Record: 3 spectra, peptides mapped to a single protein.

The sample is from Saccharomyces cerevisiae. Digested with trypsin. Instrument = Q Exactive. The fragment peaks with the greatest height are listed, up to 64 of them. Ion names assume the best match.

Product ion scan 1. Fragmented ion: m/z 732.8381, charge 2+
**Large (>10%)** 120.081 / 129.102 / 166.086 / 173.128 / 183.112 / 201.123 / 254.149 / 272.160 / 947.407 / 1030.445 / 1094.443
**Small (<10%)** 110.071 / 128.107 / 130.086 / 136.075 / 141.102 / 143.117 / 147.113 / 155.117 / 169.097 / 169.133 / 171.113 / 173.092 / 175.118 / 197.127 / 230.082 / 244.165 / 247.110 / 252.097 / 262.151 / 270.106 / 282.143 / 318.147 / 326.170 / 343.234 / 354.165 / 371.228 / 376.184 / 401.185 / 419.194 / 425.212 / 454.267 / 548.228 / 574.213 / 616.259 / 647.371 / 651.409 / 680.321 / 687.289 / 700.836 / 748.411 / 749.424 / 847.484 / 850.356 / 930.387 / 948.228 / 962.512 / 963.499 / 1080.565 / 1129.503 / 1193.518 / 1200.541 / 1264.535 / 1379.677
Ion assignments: y1 = 175.118, y2 = 262.151, y3 = 425.212, y4 = 574.213, y5 = 687.289, y6 = 850.356, y7 = 947.407, y8 = 1094.443, y9 = 1193.518, y10 = 1264.535, b2 = 201.123, b3 = 272.160, b4 = 371.228, y7-NH3 = 930.387, y8-CH4SO = 1030.445, b2-H2O = 183.112, b3-H2O = 254.149, b5-CH4SO = 454.267, a2 = 173.128, a3 = 244.165, a4 = 343.234, parent-CH4SO++ = 700.836, AV-CO internal = 143.117, AV internal = 171.113, TA internal = 173.092, VM[+15.9949] internal = 247.110, AVM[+15.9949] internal = 318.147, TAVM[+15.9949] internal = 419.194, immonium Y = 136.075
Best match: VTAVM[+15.9949]PYLC[+45.9877]YSR, confident, 99%

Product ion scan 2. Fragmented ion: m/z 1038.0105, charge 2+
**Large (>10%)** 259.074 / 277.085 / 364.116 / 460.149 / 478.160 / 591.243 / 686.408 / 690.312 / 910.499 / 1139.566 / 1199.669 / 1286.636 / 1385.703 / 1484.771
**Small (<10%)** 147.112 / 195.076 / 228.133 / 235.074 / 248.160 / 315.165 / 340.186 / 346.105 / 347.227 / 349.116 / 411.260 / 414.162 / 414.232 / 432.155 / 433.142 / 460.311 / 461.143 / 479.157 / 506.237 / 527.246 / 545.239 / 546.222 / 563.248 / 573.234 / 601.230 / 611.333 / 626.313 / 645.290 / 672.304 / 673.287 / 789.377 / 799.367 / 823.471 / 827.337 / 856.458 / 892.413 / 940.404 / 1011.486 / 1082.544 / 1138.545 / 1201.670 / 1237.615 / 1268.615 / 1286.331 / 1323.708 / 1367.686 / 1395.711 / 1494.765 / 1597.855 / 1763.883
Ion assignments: y1 = 147.112, y2 = 248.160, y3 = 347.227, y4 = 460.311, y6 = 686.408, y7 = 823.471, y8 = 910.499, y10 = 1082.544, y11 = 1139.566, y12 = 1286.636, y13 = 1385.703, y14 = 1484.771, y15 = 1597.855, y16++ = 856.458, b2 = 277.085, b3 = 364.116, b4 = 478.160, b5 = 591.243, b6 = 690.312, b7 = 789.377, y12-H2O = 1268.615, y13-H2O = 1367.686, b2-H2O = 259.074, b3-H2O = 346.105, b4-CH4SO = 414.162, b4-H2O = 460.149, b5-CH4SO = 527.246, b5-H2O = 573.234, b6-CH4SO = 626.313, b6-H2O = 672.304, b6-NH3 = 673.287, a5 = 563.248, NI internal = 228.133, M[+15.9949]S internal = 235.074, SNI internal = 315.165, PEL internal = 340.186, M[+15.9949]SN internal = 349.116, SNIV internal = 414.232
Best match: [+42.0106]-SM[+15.9949]SNIVVFGGDSHPELVTK, confident, 99%

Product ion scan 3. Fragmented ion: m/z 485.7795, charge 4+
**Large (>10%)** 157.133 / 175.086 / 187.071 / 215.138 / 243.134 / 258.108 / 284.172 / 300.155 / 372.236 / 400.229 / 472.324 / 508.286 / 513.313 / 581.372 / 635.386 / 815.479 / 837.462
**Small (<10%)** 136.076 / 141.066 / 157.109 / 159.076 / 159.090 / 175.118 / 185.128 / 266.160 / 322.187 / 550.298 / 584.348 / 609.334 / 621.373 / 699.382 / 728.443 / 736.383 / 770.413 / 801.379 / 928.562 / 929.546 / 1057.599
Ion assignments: y2 = 284.172, y5 = 581.372, y6 = 728.443, y7 = 815.479, y8 = 928.562, y9 = 1057.599, y11++ = 621.373, b4 = 400.229, b5 = 513.313, b6 = 584.348, b7 = 699.382, b8 = 770.413, y2-H2O = 266.160, a4 = 372.236, AI-CO internal = 157.133, AD-CO internal = 159.076, AI internal = 185.128, AD internal = 187.071, LE-CO internal = 215.138, LE internal = 243.134, ADA internal = 258.108, IAD internal = 300.155
Best match: RATAIADALELSFALIHK, confident, 99%

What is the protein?
Ribose-phosphate pyrophosphokinase 5 (PRS5, Q12265).

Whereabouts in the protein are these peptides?
SMSNIVVFGGDSHPELVTK (2-20), VTAVMPYLCYSR (87-98), RATAIADALELSFALIHK (291-308).

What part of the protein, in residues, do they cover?
Sequence coverage is 10% (49 of 496 residues).